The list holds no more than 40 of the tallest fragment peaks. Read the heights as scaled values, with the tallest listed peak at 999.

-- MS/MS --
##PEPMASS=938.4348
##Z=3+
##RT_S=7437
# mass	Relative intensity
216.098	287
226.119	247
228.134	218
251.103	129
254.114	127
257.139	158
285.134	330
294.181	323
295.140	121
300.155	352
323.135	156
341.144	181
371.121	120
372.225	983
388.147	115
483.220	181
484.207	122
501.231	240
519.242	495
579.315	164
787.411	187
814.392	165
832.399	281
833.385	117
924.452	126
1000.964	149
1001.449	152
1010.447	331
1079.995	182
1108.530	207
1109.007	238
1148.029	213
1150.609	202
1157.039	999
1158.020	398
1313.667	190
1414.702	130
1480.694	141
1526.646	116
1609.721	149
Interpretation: GDLNTPGGTYEVESMGFRDHAGLDFK
Match probability: 0.90
Alternatives: none found
Modified residues: none | Chemical formula: C122H181N33O42S | Calculated monoisotopic mass: 2812.2763 Da | Precursor mass error: +2.2 ppm | Backbone bonds with an ion: 7 of 25 | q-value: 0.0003 | Species: Caenorhabditis elegans | Observed mass: 2812.283 Da | Order taken from the database: G1-T5, P6-G7, G8-T9, Y10-E13, S14-D19, H20-A21, G22-D24, F25-K26
Fragment matches: {"294.181": "y2", "579.315": "y5", "787.411": "y7", "1480.694": "y13", "1000.964": "y17++", "1079.995": "y19++", "1157.039": "y21++", "501.231": "b5", "1148.029": "y21-H2O++", "483.220": "b5-H2O", "484.207": "b5-NH3", "216.098": "GGT internal"}
Likely also present: LADYTYSNYLTSIPQK/2 at m/z 938.98, with b3 300.155, y3 372.225, y10 1150.609, y11 1313.667

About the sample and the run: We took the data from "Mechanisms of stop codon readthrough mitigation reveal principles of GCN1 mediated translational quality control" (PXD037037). Species listed for the study: Caenorhabditis elegans and Homo sapiens. Cleaved with trypsin. Instrument: Q Exactive HF (fragmentation by HCD).